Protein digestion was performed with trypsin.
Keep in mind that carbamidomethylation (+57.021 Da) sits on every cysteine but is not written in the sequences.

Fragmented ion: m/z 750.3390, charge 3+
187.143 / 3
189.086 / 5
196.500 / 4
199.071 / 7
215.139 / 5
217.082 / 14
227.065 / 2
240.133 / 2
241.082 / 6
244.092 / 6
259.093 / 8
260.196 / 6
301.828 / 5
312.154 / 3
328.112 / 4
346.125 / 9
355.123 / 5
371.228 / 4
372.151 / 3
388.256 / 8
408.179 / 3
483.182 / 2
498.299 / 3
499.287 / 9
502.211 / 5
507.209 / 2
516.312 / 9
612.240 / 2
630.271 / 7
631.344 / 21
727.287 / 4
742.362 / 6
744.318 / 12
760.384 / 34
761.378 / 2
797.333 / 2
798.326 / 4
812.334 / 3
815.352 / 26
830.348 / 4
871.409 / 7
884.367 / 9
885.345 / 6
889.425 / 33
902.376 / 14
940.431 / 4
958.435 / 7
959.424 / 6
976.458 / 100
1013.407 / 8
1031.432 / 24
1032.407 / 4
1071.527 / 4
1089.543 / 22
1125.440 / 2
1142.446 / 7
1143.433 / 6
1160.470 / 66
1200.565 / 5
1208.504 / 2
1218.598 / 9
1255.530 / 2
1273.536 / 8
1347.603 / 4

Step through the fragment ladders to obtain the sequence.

Taking the precursor at m/z 750.3390 with its charge of 3+, we get a neutral mass of 2247.995 Da.

Series: y; read from: C-terminus; start: water plus a proton (19.018):
y2 260.196: +241.178 = tentatively K + L/I, order unknown
y3 388.256: +128.060 = Q
y4 516.312: +128.056 = Q
y5 631.344: +115.032 = D
y6 760.384: +129.040 = E
y7 889.425: +129.041 = E
y8 976.458: +87.033 = S
y9 1089.543: +113.085 = L/I
y10 1218.598: +129.055 = E
Gap between the last y ion and the whole peptide (MH+): 1030.40 = a gap, left open

With a proton (1.007) as the starting point, the b ladder from the N-terminus reads:
b? 502.211: +501.204 = a gap, left open
b? 630.271: +128.060 = Q
b? 744.318: +114.047 = N
b? 815.352: +71.034 = A
b? 902.376: +87.024 = S
b? 1031.432: +129.056 = E
b? 1160.470: +129.038 = E
b? 1273.536: +113.066 = L/I

That gives [gap 501.204]QNASEELSEEDQQ[gap 241.178]; these steps do not settle the rest. Read L as L or I.

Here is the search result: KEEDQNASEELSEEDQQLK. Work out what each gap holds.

501.204 Da is KEED, whose residues add up to 501.207.
241.178 Da is LK, whose residues add up to 241.179.
Calculated mass 2247.998 Da; observed 2247.995 Da.

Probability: 99%
Fragment assignments: 976.458 y8, 1160.470 b10, 760.384 y6, 889.425 y7, 815.352 b7, 1031.432 b9, 1089.543 y9, 631.344 y5, 217.082 int(SE), 902.376 b8, 744.318 b6, 346.125 int(SEE), 1218.598 y10, 499.287 y4-NH3, 884.367 b8-H2O, 516.312 y4, 1013.407 b9-H2O, 259.093 int(EE), 388.256 y3, 1273.536 b11, 871.409 y7-H2O, 199.071 int(SE-H2O), 630.271 b5, 1142.446 b10-H2O, 958.435 y8-H2O, 260.196 y2, 241.082 int(EE-H2O), 1143.433 b10-NH3, 742.362 y6-H2O, 959.424 y8-NH3, 244.092 int(DQ), 885.345 b8-NH3, 502.211 b4, 1200.565 y10-H2O, 189.086 int(SE-CO), 798.326 b7-NH3, 1071.527 y9-H2O, 727.287 b6-NH3, 1347.603 y11, 371.228 y3-NH3, 328.112 int(SEE-H2O), 498.299 y4-H2O, 372.151 int(DQQ), 408.179 b7^2, 1255.530 b11-H2O, 797.333 b7-H2O, 240.133 b2-H2O, 507.209 b9-H2O^2